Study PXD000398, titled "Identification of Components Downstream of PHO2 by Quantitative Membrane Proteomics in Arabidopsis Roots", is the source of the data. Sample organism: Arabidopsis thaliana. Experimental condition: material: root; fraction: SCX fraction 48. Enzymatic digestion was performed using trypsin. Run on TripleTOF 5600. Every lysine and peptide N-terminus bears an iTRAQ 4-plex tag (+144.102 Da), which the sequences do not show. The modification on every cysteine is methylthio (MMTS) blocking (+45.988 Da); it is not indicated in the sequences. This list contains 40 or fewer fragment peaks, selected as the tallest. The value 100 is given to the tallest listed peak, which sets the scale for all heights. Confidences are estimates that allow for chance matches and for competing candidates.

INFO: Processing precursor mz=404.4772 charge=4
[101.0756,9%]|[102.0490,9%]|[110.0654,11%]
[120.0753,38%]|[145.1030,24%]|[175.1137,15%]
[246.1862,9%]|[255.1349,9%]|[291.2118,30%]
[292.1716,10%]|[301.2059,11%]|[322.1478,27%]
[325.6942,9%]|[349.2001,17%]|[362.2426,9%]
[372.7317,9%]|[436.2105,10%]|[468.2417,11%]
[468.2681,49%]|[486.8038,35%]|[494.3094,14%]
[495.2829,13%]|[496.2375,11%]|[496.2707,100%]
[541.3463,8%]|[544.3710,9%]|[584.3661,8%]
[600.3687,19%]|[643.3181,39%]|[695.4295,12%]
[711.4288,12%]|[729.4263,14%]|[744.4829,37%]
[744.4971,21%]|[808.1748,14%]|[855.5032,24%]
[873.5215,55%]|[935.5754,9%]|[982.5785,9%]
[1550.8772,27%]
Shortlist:
* FGFM[Oxidation]VESLKPR	99%
Mods: oxidation on M4
Chemical formula: C69[13C]6H119N17[15N]2O18S
Theoretical neutral mass: 1613.8843 Da
Error: -2.9 ppm
Protein: Coatomer subunit gamma (At4g34450, Q0WW26)
Residues: 503-513
Taxon: Arabidopsis thaliana
Order taken from the database: F1-G2, S7-L8, K9-R11
Annotated peaks: 496.2707: b3, 873.5215: y6, 468.2681: a3, 744.4829: y5, 486.8038: y7++, 349.2001: b2, 544.3710: y3